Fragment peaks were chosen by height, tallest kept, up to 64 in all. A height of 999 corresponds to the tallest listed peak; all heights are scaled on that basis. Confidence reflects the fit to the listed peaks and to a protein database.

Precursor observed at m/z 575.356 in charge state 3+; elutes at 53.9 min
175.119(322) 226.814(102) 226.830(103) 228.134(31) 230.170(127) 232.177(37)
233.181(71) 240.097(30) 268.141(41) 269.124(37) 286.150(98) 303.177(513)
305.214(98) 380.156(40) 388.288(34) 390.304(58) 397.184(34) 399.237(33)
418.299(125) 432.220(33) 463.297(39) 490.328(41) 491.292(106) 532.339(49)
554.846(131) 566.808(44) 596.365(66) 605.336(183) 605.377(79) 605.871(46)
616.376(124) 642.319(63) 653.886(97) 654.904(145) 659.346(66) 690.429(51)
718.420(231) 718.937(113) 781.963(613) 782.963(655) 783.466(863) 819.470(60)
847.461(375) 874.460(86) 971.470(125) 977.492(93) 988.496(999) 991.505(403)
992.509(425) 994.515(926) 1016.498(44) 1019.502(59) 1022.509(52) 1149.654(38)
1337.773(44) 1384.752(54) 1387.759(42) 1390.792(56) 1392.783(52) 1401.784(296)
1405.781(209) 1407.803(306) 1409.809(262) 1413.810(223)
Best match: (+304.21)-IK(+304.21)EETVQLR (confidence 90%)
Formula: C64[13C]14H136N16[15N]4O22
Monoisotopic mass: 1723.0489 Da
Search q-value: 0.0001
Neutral mass: 1723.046 Da
Stretches of unproven order: none
What each peak is: 175.119 [y1], 654.904 [b6 2+], 554.846 [b4 2+], 418.299 [b1], 616.376 [y5], 718.937 [b7 2+], 305.214 [cleaved tag], 653.886 [y8 2+], 874.460 [y7], 605.377 [b5 2+], 596.365 [b5-H2O 2+], 390.304 [a1], 490.328 [b3 2+], 399.237 [y3-NH3]

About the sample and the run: The peptides come from proteins digested with trypsin. What were the spectra measured on? Orbitrap Fusion Lumos.